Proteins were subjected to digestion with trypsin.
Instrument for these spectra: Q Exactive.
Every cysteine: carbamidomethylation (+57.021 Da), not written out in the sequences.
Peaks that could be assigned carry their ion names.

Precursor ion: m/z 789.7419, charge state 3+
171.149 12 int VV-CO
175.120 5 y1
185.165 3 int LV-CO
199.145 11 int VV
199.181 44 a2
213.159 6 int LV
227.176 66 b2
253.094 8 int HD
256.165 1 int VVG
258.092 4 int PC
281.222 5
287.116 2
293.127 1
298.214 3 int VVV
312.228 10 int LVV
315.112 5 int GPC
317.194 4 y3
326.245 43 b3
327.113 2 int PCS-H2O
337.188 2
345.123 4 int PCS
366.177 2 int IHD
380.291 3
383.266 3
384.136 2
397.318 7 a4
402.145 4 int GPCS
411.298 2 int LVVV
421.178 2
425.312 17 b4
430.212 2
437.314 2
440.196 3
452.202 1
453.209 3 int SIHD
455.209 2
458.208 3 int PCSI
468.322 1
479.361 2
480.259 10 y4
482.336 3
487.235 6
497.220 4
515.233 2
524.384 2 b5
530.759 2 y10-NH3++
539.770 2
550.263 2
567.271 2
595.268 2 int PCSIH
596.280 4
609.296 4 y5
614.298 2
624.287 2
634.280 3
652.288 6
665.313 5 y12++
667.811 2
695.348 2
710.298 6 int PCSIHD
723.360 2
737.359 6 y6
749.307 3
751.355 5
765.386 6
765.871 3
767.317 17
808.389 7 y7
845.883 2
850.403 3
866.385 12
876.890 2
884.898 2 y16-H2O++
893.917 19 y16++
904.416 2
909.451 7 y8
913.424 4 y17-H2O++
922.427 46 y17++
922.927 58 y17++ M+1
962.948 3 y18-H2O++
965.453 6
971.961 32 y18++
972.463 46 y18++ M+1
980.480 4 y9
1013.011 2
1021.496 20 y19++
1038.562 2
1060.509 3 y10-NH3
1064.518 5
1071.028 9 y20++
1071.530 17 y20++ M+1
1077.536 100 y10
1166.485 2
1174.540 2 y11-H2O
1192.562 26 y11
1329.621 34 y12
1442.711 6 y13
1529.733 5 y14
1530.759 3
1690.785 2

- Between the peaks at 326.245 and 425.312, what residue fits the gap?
  The interval measures 99.067 and matches valine (V), residue mass 99.068.

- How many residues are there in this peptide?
  Its length is 22 residues.

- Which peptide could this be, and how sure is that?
  LLVVVGPCSIHDPATAQEYAAR 99%

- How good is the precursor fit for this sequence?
  m/z (calc) = 789.7424; error = -0.6 ppm.

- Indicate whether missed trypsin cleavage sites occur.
  None.

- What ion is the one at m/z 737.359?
  The ion observed at m/z 737.359 is y6. It represents the last 6 residues (QEYAAR), charge 1+.

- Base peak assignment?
  m/z 1077.536 is due to y10, that is, the last 10 residues (PATAQEYAAR), charge 1+.